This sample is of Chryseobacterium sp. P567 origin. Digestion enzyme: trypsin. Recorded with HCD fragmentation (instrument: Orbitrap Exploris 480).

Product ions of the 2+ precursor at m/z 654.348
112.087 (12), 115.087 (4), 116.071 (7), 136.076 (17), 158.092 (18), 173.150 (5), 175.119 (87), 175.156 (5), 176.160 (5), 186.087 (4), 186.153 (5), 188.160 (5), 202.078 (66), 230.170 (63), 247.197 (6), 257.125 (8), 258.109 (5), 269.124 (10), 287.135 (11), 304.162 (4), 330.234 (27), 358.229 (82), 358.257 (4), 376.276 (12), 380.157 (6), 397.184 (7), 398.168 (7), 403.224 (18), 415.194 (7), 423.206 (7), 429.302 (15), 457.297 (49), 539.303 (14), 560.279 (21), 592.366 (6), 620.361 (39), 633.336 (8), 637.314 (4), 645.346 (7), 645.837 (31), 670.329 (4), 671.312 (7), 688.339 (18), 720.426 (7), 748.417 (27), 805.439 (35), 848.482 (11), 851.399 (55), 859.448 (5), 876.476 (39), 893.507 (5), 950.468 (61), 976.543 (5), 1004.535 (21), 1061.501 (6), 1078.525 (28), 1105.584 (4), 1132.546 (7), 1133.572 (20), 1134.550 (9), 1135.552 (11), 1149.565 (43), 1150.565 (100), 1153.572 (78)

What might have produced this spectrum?
(+229.16)-QVYQGAQER (very high, 99%)

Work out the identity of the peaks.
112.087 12 immonium R-NH3
115.087 4 unassigned
116.071 7 unassigned
136.076 17 immonium Y
158.092 18 y1-NH3
173.150 5 unassigned
175.119 87 y1
175.156 5 unassigned
176.160 5 unassigned
186.087 4 internal QG
186.153 5 unassigned
188.160 5 unassigned
202.078 66 unassigned
230.170 63 tag ion
247.197 6 unassigned
257.125 8 internal QGA
258.109 5 internal QE
269.124 10 unassigned
287.135 11 y2-NH3
304.162 4 y2
330.234 27 a1
358.229 82 b1
358.257 4 unassigned
376.276 12 unassigned
380.157 6 unassigned
397.184 7 unassigned
398.168 7 unassigned
403.224 18 unassigned
415.194 7 y3-NH3
423.206 7 unassigned
429.302 15 a2
457.297 49 b2
539.303 14 unassigned
560.279 21 y5
592.366 6 a3
620.361 39 b3
633.336 8 unassigned
637.314 4 unassigned
645.346 7 parent-H2O^2
645.837 31 parent-NH3^2
670.329 4 y6-H2O
671.312 7 y6-NH3
688.339 18 y6
720.426 7 a4
748.417 27 b4
805.439 35 b5
848.482 11 a6
851.399 55 y7
859.448 5 b6-NH3
876.476 39 b6
893.507 5 unassigned
950.468 61 y8
976.543 5 a7
1004.535 21 b7
1061.501 6 unassigned
1078.525 28 unassigned
1105.584 4 a8
1132.546 7 unassigned
1133.572 20 b8
1134.550 9 unassigned
1135.552 11 unassigned
1149.565 43 unassigned
1150.565 100 unassigned
1153.572 78 unassigned

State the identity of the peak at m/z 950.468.
m/z 950.468 represents y8, namely the last 8 residues (VYQGAQER), charge 1+.

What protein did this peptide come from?
Citrate synthase (EG352_17360, A0A1Z3W7E1, Chryseobacterium indologenes), residues 412 to 420.

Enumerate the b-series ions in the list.
b1, b2, b3, b4, b5, b6, b7 and b8.